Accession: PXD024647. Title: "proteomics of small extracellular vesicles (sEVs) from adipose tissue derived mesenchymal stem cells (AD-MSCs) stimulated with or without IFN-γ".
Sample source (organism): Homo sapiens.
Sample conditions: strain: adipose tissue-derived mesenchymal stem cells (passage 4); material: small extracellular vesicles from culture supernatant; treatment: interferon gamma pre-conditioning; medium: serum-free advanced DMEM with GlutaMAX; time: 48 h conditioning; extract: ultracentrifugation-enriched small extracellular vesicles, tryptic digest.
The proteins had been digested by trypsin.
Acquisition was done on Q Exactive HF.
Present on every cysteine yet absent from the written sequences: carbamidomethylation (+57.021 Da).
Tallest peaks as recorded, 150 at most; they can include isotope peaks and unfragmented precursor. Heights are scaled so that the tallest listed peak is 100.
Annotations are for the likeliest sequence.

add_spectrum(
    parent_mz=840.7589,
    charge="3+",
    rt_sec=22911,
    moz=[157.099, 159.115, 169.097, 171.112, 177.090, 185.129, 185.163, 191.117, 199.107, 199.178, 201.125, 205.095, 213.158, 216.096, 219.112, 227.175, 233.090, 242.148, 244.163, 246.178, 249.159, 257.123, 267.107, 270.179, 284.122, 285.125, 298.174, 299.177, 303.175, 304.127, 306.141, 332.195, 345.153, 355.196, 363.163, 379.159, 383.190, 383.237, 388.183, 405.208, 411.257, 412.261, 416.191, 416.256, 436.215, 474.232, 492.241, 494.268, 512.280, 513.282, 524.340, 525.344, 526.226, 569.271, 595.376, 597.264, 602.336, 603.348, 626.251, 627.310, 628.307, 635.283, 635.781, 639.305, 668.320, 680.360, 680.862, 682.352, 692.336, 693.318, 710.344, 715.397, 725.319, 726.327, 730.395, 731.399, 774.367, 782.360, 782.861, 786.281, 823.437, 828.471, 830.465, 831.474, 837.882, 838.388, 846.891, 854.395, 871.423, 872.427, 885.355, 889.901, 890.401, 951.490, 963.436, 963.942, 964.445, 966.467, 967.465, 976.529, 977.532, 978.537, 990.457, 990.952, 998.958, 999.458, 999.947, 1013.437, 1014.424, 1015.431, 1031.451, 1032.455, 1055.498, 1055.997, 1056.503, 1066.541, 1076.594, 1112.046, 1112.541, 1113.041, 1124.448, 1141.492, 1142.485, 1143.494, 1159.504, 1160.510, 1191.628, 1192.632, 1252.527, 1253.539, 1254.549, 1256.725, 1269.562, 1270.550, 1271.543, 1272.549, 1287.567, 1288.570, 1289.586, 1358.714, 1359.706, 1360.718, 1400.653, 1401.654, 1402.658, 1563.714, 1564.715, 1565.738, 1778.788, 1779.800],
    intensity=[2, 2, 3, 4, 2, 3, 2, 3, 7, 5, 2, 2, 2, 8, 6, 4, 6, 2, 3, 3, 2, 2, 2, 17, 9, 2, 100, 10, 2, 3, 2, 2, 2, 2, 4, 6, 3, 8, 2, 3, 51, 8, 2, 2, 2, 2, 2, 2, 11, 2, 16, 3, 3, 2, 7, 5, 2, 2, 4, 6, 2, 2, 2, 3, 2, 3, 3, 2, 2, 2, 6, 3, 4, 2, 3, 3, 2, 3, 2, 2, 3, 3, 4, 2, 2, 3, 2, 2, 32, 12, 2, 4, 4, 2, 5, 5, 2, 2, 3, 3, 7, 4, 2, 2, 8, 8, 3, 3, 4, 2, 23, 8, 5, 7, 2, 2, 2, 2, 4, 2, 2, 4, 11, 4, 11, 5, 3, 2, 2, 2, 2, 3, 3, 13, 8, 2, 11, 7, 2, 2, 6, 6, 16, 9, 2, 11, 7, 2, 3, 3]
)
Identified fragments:
mz,ion
246.178,y2
383.237,y3
512.280,y4
627.310,y5
774.367,y6
871.423,y7
436.215,y7^2+
1031.451,y8
1159.504,y9
1287.567,y10
1400.653,y11
1563.714,y12
782.360,y12^2+
1778.788,y14
889.901,y14^2+
963.436,y15^2+
998.958,y16^2+
1055.498,y17^2+
1112.046,y18^2+
199.107,b2
298.174,b3
411.257,b4
524.340,b5
595.376,b6
494.268,y4-H2O
854.395,y7-NH3
1013.437,y8-H2O
1014.424,y8-NH3
1141.492,y9-H2O
1142.485,y9-NH3
1269.562,y10-H2O
1270.550,y10-NH3
635.283,y10-H2O^2+
635.781,y10-NH3^2+
837.882,y13-NH3^2+
171.112,a2
270.179,a3
185.129,int. IA
185.163,int. LV-CO
191.117,int. AF-CO
199.178,int. LI-CO
213.158,int. LV
216.096,int. SQ
219.112,int. AF
227.175,int. LI
242.148,int. LQ
257.123,int. QQ
267.107,int. EH
306.141,int. AFS
332.195,int. IAF
345.153,int. FSQ-H2O
363.163,int. FSQ
379.159,int. SQY
405.208,int. QYL
492.241,int. SQYL
526.226,int. FSQY
626.251,int. PFDEH
725.319,int. PFDEHV
299.177,b3 isotope
412.261,b4 isotope
513.282,y4 isotope
525.344,b5 isotope
726.327,int. PFDEHV isotope
782.861,y12^2+ isotope
838.388,y13-NH3^2+ isotope
872.427,y7 isotope
890.401,y14^2+ isotope
963.942,y15^2+ isotope
964.445,y15^2+ 2nd isotope
999.458,y16^2+ isotope
1015.431,y8-NH3 isotope
1032.455,y8 isotope
1055.997,y17^2+ isotope
1056.503,y17^2+ 2nd isotope
1112.541,y18^2+ isotope
1113.041,y18^2+ 2nd isotope
1143.494,y9-NH3 isotope
1160.510,y9 isotope
1271.543,y10-NH3 isotope
1272.549,y10-NH3 2nd isotope
1288.570,y10 isotope
1401.654,y11 isotope
1402.658,y11 2nd isotope
1564.715,y12 isotope
1779.800,y14 isotope
Rank 1: (+27.99)-GLVLIAFSQYLQQCPFDEHVK (90%)
Modified residues: formylation on the N-terminus; Elemental formula: C116H174N28O33S; Calculated monoisotopic mass: 2519.2519 Da; Precursor mass error: +1.2 ppm; Bond coverage: 17 of 20; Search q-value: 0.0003; Protein match: Albumin (ALB, P02769); Neutral mass: 2519.255 Da; Stretches of unproven order: G1-L2, S8-Q9, V20-K21